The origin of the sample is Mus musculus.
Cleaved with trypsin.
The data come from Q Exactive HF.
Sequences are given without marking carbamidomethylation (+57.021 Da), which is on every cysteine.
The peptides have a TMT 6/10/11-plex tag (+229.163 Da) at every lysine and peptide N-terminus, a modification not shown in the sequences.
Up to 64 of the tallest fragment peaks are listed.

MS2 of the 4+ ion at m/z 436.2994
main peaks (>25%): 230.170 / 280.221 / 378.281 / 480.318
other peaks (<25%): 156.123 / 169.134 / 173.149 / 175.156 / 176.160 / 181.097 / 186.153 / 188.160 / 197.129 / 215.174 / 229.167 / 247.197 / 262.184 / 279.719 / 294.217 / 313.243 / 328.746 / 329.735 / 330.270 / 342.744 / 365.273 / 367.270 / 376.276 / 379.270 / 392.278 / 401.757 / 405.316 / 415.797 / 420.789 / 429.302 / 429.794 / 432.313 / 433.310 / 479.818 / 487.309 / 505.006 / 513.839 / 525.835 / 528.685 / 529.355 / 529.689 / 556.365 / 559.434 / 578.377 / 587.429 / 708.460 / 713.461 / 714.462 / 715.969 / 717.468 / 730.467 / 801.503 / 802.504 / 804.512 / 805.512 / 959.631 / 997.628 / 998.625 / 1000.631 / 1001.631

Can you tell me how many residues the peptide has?
It has 7 residues.

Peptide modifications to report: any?
No, nothing to report.

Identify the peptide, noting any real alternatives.
KPVPEKK - 99%

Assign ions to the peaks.
230.170 is intact tag, 294.217 is b1++, 342.744 is b2++, 367.270 is y2++, 376.276 is y1, 392.278 is b3++, 480.318 is y4++, 559.434 is a1, 578.377 is y6++, 587.429 is b1, 959.631 is y4

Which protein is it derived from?
Proliferation marker protein Ki-67 (Mki67, E9PVX6), residues 2964 to 2970 (shared; other genes: 1).

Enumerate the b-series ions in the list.
b1, b2 and b3.

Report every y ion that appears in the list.
y1, y2, y4 and y6.